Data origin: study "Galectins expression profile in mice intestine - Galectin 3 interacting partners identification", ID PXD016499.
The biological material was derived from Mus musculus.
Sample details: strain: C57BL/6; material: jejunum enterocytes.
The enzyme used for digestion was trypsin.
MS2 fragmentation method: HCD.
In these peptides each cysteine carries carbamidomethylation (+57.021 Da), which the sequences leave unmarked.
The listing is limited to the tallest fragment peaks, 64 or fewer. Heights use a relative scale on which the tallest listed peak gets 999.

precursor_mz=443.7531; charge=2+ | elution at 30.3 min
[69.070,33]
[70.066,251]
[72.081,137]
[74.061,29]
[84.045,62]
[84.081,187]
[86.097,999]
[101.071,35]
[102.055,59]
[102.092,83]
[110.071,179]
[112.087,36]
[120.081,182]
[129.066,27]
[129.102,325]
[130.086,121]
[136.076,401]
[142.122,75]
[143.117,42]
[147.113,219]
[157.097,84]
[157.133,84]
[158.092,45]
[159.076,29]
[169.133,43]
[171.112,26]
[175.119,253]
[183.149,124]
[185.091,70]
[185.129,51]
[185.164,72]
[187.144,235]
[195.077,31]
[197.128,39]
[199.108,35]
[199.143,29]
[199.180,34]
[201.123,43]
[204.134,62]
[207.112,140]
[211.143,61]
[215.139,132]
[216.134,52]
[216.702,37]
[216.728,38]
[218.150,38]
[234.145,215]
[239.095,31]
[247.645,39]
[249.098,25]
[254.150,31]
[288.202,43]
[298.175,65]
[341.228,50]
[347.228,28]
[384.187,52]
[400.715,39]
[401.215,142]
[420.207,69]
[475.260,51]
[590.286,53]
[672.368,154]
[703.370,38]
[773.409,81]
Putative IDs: {"ITGTIPER": "99%"}
Molecular formula: C38H67N11O13; Theoretical neutral mass: 885.4920 Da; Share of listed intensity explained: 40%; Bonds covered: 4 of 7; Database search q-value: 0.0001; Species: Mus musculus; Neutral mass: 885.492 Da; Order taken from the database: G3-I5, P6-E7
Fragment assignments: {"175.119": "y(1)", "401.215": "y(3)", "672.368": "y(6)", "773.409": "y(7)", "215.139": "b(2)", "158.092": "y(1)-NH3", "384.187": "y(3)-NH3", "197.128": "b(2)-H2O", "254.150": "b(3)-H2O", "187.144": "a(2)", "70.066": "Imm-P", "74.061": "Imm-T", "84.045": "Imm-E-H2O", "86.097": "Imm-L/I", "102.055": "Imm-E", "112.087": "Imm-R-NH3"}